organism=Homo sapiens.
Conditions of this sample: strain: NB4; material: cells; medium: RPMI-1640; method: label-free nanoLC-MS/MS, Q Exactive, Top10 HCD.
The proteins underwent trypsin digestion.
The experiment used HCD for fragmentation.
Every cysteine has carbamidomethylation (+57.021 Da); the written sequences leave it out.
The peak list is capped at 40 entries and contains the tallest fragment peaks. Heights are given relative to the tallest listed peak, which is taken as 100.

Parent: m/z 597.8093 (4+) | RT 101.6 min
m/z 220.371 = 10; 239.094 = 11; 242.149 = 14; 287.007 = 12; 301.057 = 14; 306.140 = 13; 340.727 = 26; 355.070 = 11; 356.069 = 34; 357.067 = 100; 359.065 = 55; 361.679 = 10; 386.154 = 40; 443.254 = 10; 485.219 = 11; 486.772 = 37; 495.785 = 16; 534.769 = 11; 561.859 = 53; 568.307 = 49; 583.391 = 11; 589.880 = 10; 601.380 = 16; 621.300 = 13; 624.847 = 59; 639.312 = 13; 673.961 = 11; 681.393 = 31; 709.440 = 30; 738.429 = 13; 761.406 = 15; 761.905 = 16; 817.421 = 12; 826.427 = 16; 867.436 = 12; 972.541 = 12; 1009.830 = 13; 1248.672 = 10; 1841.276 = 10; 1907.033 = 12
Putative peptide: LQFSYVECLLYSFHQLGRK (high, 99%)
Modifications: only the fixed ones
Elemental formula: C111H166N28O29S
Mass error: -0.6 ppm
Cleavages seen: 10 of 18
Taxon: Homo sapiens
Precursor neutral mass: 2387.208 Da
Stretches of unproven order: L1-Q2, F3-Y5, V6-E7, Q15-K19
Ion assignments:
  242.149 b_2
  443.254 y_7++
  486.772 y_8++
  568.307 y_9++
  601.380 y_5
  621.300 b_5-H2O
  624.847 y_10++
  639.312 b_5
  681.393 y_11++
  738.429 y_6
  761.406 y_12++
  761.905 y_12++ isotope
  817.421 y_13-NH3++
  867.436 b_7
  972.541 y_8
  1248.672 y_10